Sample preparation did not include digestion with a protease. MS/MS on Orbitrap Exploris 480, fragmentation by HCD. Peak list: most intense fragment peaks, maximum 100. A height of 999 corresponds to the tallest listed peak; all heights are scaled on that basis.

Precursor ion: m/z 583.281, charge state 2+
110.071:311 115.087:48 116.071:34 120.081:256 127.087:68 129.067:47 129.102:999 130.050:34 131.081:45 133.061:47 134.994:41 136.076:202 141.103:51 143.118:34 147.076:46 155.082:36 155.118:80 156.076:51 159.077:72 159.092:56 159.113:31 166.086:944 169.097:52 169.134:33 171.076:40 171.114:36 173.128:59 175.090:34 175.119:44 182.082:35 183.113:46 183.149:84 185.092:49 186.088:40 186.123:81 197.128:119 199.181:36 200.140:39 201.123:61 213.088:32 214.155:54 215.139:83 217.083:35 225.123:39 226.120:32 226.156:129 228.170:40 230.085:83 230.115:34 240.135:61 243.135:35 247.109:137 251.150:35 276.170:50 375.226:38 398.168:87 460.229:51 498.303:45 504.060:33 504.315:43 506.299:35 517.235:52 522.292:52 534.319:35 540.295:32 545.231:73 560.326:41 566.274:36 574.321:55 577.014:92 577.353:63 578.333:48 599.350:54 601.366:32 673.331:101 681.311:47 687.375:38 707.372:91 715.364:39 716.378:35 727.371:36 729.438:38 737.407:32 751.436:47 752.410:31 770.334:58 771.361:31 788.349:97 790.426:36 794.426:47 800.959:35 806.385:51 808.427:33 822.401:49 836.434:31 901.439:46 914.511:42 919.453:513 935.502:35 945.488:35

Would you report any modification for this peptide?
Yes, it bears oxidation on M2.

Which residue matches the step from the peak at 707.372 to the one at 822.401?
A residue mass of 115.027, that of aspartate (D), matches the observed gap of 115.029.

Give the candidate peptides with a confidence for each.
- VM[+15.9949]PDGQFKDI | 99%

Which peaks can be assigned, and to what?
F immonium = 120.081 | b2-CH4SO = 183.113 | b2 = 247.109 | y3 = 375.226 | b8 2+ = 460.229 | y4 = 522.292 | y6 = 707.372 | y7 = 822.401 | b8-H2O = 901.439 | b8 = 919.453

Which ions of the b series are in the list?
b2 and b8.

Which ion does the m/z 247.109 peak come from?
You are looking at b2 at m/z 247.109, which corresponds to the first 2 residues (VM), charge 1+.